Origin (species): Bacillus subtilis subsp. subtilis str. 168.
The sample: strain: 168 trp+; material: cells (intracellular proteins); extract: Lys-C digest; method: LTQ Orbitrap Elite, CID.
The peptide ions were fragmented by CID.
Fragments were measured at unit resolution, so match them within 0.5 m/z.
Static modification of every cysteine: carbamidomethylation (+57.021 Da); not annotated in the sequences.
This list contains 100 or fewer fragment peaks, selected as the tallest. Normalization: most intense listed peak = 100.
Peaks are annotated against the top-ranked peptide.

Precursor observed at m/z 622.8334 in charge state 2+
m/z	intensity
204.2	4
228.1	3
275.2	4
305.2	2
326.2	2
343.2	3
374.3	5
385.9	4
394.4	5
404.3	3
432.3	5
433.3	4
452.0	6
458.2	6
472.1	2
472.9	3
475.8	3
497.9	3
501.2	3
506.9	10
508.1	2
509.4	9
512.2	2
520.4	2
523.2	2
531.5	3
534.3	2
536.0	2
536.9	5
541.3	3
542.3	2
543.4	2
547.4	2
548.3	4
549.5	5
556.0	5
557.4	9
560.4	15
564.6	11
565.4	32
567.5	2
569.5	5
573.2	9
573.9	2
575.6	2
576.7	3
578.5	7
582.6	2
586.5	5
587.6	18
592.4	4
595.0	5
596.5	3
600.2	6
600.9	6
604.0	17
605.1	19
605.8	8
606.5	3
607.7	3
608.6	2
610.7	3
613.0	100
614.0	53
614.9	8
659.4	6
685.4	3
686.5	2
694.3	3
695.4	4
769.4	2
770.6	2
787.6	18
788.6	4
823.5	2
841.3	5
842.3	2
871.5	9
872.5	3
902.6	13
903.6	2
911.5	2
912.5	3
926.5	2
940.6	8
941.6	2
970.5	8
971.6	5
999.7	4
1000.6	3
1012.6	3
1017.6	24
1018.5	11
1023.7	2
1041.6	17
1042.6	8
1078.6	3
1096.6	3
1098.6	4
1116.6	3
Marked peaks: y2+ +GK 204.2 | y3+ +T 305.2 | y4+ +V 404.3 | y5+ +R 560.4 | y6+ +V 659.4 | y7+ +Q 787.6 | y8+ +D 902.6 | y9+ +D 1017.6 | y9++ 509.4 | y10++ +Q 573.2 | b2+ +VQ 228.1 | b3+ +D 343.2 | b4+ +D 458.2 | b6+ +QV 685.4 | b8+ +RV 940.6 | b9+ +T 1041.6 | b10+ +G 1098.6 | y7-NH3+ 770.6 | b3-NH3+ 326.2 | b7-H2O+ 823.5 | b9-H2O+ 1023.7 | y7+ M+1 788.6 | y8+ M+1 903.6 | b8+ M+1 941.6 | y9+ M+1 1018.5 | b9+ M+1 1042.6
Top hit: VQDDQVRVTGK
Confidence in the match: 99%
PTMs: none
Molecular formula: C51H89N17O19
Mass error: +0.1 ppm
Share of listed intensity explained: 26%
Cleavages seen: 10 of 10
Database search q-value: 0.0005
Observed mass: 1243.652 Da
Termini: one end was not made by the enzyme
Order taken from the database: none